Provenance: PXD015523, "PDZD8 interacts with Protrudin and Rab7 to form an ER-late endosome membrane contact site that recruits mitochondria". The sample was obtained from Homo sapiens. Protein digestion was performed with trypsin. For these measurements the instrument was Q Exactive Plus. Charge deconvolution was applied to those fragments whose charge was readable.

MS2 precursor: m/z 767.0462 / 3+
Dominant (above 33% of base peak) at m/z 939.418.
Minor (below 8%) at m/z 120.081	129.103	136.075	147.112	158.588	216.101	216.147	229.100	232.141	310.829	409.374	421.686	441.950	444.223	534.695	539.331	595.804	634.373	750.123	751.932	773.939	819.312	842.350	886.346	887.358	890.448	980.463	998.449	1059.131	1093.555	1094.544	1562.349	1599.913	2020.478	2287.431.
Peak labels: {"232.14": "y2", "444.22": "y4", "421.69": "y8²⁺", "939.42": "y9", "1093.56": "b10", "120.08": "imm(F)", "136.08": "imm(Y)"}
Possible peptides:
* IPAYFVTVSDPAVPPGEDPDGR: low